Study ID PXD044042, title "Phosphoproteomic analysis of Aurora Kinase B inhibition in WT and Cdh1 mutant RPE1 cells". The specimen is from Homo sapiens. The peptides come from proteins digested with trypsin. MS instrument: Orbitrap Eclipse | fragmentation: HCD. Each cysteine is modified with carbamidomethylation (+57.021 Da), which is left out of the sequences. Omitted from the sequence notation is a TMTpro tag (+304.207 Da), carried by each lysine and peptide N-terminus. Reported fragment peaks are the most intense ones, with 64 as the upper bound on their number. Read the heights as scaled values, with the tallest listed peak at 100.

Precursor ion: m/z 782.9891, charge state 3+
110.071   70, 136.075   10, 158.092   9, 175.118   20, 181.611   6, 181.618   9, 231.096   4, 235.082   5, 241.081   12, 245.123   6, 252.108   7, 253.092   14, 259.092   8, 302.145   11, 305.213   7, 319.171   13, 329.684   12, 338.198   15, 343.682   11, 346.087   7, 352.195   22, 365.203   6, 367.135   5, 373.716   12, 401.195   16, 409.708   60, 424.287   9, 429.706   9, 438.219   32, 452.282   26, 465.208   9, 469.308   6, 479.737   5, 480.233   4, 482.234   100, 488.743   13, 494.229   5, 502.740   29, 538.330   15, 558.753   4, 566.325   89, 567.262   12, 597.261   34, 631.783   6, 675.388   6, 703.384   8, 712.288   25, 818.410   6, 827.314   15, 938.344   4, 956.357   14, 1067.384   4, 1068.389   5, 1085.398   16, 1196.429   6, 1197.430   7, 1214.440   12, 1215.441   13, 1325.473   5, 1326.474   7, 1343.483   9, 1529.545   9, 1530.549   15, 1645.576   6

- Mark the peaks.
  175.118 is y1 +R, 319.171 is y3 +GS, 482.234 is y4 +Y, 597.261 is y5 +D, 712.288 is y6 +D, 827.314 is y7 +D, 956.357 is y8 +E, 1085.398 is y9 +E, 1214.440 is y10 +E, 1343.483 is y11 +E, 1529.545 is y13 +GE, 452.282 is b1 +F, 566.325 is b2 +N, 703.384 is b3 +H, 352.195 is b3(2+), 818.410 is b4 +D, 409.708 is b4(2+), 438.219 is b5(2+) +G, 502.740 is b6(2+) +E, 567.262 is b7(2+) +E, 631.783 is b8(2+) +E, 158.092 is y1-NH3, 245.123 is y2-NH3, 302.145 is y3-NH3, 465.208 is y4-NH3, 938.344 is y8-H2O, 1067.384 is y9-H2O, 1196.429 is y10-H2O, 1325.473 is y11-H2O, 343.682 is b3-NH3(2+), 401.195 is b4-NH3(2+), 429.706 is b5-NH3(2+), 494.229 is b6-NH3(2+), 558.753 is b7-NH3(2+), 424.287 is a1, 538.330 is a2, 675.388 is a3, 231.096 is EE-CO internal, 241.081 is EE-H2O internal, 252.108 is NH internal, 253.092 is HD internal, 259.092 is EE internal, 346.087 is DDD internal, 367.135 is NHD internal, 110.071 is imm. H, 136.075 is imm. Y, 305.213 is tag ion, 1068.389 is y9-H2O 13C, 1197.430 is y10-H2O 13C, 1215.441 is y10 13C, 1326.474 is y11-H2O 13C, 1530.549 is y13 13C

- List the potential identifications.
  {"FNHDGEEEEEDDDYGSR": 0.99}

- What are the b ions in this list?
  b1, b2, b3, b4, b5, b6, b7 and b8.

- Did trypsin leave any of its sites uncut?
  None present.